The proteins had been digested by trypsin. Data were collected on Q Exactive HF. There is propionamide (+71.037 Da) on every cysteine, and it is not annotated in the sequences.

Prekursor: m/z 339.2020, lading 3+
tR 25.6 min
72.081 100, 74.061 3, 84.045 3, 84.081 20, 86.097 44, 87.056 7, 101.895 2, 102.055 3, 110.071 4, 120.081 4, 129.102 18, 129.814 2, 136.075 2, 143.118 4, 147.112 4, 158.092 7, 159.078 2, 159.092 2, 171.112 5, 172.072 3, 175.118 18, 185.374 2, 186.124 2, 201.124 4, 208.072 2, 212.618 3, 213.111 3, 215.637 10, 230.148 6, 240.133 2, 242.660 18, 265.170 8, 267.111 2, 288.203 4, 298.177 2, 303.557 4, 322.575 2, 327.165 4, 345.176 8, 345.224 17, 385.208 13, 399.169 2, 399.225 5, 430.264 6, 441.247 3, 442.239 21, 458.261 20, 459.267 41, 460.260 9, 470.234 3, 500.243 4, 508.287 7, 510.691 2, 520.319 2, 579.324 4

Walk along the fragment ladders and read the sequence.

Given a precursor m/z of 339.2020 and a charge of 3+, the neutral mass equals 1014.584 Da.

Reading the y ions from the C-terminus, with water plus a proton (19.018) as the start:
y1 175.118: +156.100 = R
y2 288.203: +113.085 = L/I
y3 345.224: +57.021 = G
y4 459.267: +114.043 = N
Spacing between the final y ion and MH+: 556.32 = residues not identified by this step

b series, reading in from the N-terminus, initial value a proton (1.007):
b2 230.148: +229.141 = perhaps K + T (order unknown)
b3 345.176: +115.028 = D
b4 458.261: +113.085 = L/I

From b 458.261, y 459.267 and the neutral mass: 99.07 = V

Putting the steps together: <229.141>DLVNGLR. This is not a full sequence. Read L as L or I.

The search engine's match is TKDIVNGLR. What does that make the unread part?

TK weighs 229.143, for the gap of 229.141.
The peptide's calculated mass is 1014.582 Da.

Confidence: very strong, 99%
Peak identities: {"immonium V": 72.081, "a_1": 74.061, "immonium K-NH3": 84.081, "immonium L/I": 86.097, "immonium N": 87.056, "internal-GL-CO": 143.118, "y_1-NH3": 158.092, "internal-GL": 171.112, "internal-NG": 172.072, "y_1": 175.118, "b_2": 230.148, "y_2": 288.203, "b_3-H2O": 327.165, "b_3": 345.176, "y_3": 345.224, "a_4": 430.264, "y_4-NH3": 442.239, "b_4": 458.261, "y_4": 459.267}